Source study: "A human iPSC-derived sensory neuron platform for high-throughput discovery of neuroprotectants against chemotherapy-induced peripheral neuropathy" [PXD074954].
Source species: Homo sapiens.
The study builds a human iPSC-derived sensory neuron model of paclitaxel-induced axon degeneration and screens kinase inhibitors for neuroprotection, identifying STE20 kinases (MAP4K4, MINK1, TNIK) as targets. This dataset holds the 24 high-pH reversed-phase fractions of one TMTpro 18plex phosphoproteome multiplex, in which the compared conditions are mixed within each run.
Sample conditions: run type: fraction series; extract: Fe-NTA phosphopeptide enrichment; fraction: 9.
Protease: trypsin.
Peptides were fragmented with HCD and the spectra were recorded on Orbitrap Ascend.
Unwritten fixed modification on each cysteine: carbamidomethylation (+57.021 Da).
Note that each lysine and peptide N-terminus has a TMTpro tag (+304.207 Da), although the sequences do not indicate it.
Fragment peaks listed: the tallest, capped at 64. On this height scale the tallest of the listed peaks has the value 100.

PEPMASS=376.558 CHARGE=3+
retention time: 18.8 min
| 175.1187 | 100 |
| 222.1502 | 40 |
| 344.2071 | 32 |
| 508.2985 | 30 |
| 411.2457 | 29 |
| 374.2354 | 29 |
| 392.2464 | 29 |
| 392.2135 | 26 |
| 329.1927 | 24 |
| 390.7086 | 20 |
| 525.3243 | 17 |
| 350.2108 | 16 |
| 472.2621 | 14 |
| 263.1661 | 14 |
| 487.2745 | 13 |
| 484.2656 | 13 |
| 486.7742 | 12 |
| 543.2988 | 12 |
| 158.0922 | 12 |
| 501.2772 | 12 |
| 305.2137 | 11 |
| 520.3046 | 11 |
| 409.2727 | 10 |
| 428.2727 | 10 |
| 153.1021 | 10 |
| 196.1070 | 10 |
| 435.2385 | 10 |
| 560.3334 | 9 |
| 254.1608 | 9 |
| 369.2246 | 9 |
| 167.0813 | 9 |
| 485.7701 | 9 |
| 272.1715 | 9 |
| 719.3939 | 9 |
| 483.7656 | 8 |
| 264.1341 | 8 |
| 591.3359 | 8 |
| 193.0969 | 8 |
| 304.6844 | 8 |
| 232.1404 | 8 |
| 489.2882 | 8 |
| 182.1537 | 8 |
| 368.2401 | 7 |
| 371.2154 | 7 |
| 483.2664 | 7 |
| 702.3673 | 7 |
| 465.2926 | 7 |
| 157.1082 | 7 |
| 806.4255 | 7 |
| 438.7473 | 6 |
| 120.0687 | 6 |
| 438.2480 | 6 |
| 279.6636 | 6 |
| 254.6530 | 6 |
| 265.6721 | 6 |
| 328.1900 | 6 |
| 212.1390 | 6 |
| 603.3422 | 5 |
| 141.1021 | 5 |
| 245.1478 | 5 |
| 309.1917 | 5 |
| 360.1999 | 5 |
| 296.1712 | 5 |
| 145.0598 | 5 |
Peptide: SQT[-18.0106]PPRR
Reliability: 90%
PTMs: dehydration on T3
Molecular formula: C42[13C]7H83N15[15N]2O13
Theoretical neutral mass: 1126.6532 Da
Bond coverage: 5 of 6
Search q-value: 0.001
Neutral mass: 1126.652 Da
Order not fixed by the main ion series: P5-R6
Assignments:
  175.1187 y1
  428.2727 y3
  525.3243 y4
  263.1661 y4^2
  304.6844 y5^2
  392.2464 b1
  520.3046 b2
  603.3422 b3
  157.1082 y1-H2O
  158.0922 y1-NH3
  411.2457 y3-NH3
  508.2985 y4-NH3
  254.6530 y4-NH3^2
  591.3359 y5-NH3
  296.1712 y5-NH3^2
  719.3939 y6-NH3
  360.1999 y6-NH3^2
  305.2137 whole tag